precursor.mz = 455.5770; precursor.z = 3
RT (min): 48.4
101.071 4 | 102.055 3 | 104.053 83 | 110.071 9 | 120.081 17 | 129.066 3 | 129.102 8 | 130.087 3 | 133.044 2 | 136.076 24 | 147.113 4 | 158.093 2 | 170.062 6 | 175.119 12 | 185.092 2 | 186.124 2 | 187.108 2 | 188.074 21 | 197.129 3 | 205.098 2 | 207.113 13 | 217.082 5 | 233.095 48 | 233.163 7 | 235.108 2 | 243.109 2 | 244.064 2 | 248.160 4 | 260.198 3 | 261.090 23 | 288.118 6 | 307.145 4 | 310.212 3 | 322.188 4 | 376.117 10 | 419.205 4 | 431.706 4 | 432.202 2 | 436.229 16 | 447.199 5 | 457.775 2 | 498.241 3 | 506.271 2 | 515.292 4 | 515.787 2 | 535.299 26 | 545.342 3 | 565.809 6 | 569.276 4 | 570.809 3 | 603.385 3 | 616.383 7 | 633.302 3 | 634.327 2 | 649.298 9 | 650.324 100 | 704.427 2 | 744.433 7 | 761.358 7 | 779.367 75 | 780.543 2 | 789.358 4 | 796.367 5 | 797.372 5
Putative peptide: AYTDAVQAIKER
Probability: 90%
PTMs: none | Formula: C59H97N17O20 | Theoretical neutral mass: 1363.7096 Da | Explained intensity: 14% | Order taken from the database: A1-Y2, A5-V6, I9-E11
Peak identities: y1 (175.119); y4 (545.342); y5 (616.383); y6 (744.433); y8++ (457.775); y9++ (515.292); y10++ (565.809); b2 (235.108); y1-NH3 (158.093); a2 (207.113); imm(Q) (101.071); imm(E) (102.055); imm(Y) (136.076)
Another precursor seems to contribute: MEDVNFR, charge 2, m/z 455.71; its peaks: b2 (261.090); y2 (322.188); b3 (376.117); y3 (436.229); y4 (535.299); y5 (650.324); y6 (779.367)

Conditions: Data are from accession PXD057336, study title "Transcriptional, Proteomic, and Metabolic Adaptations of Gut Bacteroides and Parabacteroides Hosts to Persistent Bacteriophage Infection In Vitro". Protease: trypsin. Which instrument and fragmentation? Orbitrap Exploris 480 and HCD.